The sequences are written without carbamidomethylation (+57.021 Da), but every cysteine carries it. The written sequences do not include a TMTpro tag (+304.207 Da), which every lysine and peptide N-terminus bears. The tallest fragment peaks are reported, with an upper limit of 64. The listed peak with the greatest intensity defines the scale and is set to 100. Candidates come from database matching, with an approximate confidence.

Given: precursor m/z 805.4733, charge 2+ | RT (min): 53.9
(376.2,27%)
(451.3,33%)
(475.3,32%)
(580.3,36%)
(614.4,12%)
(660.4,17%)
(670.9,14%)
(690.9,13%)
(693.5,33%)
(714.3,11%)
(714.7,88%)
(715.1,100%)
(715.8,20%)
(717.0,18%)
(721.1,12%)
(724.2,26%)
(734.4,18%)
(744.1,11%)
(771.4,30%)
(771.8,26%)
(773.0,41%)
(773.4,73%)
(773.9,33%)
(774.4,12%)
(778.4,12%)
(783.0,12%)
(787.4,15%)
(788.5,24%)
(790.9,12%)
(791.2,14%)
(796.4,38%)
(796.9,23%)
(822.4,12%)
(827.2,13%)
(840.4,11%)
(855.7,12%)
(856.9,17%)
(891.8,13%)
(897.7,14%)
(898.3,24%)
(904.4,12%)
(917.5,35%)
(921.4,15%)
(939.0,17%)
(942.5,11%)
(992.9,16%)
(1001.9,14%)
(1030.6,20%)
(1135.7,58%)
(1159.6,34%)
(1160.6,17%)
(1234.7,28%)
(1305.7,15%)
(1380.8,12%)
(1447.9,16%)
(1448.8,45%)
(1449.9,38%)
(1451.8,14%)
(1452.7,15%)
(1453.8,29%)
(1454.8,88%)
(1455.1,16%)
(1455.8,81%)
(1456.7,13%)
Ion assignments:
mz,ion
451.3,y1 +K
580.3,y2 +E
693.5,y3 +L
822.4,y4 +E
1135.7,y7 +GQQ
1234.7,y8 +V
376.2,b1 +A
475.3,b2 +V
660.4,b4 +GQ
788.5,b5 +Q
917.5,b6 +E
1030.6,b7 +L
1159.6,b8 +E
771.4,b5-NH3
796.4,p-H2O++
1160.6,b8 iso1
Proposed sequence: AVGQQELEK (confident, 99%)
Formula: C58[13C]14H122N14[15N]4O22
Monoisotopic mass: 1608.9332 Da
Precursor error: -0.7 ppm
Cleavages seen: 7 of 8
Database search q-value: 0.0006
Peptide ends: one end was not made by the enzyme
Residues the ladder does not order: G3-Q4

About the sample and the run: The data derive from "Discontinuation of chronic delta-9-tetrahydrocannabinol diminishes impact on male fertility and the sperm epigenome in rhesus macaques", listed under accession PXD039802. Biological source: Macaca mulatta. Experimental condition: run type: fraction series; material: seminal fluid; mixed conditions: pre-THC, moderate THC, heavy THC and post-discontinuation samples plus pooled reference. The proteins had been digested by trypsin. Run on Orbitrap Fusion. Fragment masses are of low resolution, good to about 0.5 m/z.